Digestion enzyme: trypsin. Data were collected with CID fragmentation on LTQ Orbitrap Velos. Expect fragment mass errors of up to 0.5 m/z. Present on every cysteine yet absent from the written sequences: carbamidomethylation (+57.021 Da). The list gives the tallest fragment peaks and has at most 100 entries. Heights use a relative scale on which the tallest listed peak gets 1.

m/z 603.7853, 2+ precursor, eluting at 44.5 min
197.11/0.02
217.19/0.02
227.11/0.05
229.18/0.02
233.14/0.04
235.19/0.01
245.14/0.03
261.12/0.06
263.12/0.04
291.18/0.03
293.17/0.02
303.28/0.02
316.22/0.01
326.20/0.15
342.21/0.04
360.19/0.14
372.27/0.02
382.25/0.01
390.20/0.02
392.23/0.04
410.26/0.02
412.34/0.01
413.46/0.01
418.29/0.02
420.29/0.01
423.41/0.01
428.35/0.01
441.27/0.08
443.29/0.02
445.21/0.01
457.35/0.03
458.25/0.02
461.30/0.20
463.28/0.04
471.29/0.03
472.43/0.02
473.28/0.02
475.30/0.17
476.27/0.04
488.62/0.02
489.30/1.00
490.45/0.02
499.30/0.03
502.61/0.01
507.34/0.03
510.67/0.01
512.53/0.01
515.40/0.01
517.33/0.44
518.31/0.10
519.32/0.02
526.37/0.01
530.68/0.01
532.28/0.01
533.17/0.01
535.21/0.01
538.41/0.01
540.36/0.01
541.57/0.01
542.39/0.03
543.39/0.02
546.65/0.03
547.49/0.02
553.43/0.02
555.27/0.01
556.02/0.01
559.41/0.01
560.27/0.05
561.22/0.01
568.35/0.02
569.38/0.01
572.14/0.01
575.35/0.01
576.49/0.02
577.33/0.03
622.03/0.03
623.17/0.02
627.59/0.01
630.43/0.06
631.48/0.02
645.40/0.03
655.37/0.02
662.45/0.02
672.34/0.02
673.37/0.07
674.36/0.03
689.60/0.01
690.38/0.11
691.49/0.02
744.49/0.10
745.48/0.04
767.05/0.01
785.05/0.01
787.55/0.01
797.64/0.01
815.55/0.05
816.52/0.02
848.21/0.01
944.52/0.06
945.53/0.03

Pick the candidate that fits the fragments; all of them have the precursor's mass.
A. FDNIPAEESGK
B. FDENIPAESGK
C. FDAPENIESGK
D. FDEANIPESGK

D, FDEANIPESGK. Compare the matched b and y ions: 8 for A, 9 for B, 10 for C and 16 for D.

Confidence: 99%
Peak labels:
245.14,b2-H2O+
263.12,b2+
291.18,y3+
392.23,b3+
463.28,b4+
499.30,y5-H2O+
517.33,y5+
518.31,y5+ iso1
560.27,b5-NH3+
561.22,b5-NH3+ iso1
577.33,b5+
630.43,y6+
631.48,y6+ iso1
672.34,b6-H2O+
673.37,b6-NH3+
674.36,b6-NH3+ iso1
690.38,b6+
691.49,b6+ iso1
744.49,y7+
745.48,y7+ iso1
815.55,y8+
816.52,y8+ iso1
944.52,y9+
945.53,y9+ iso1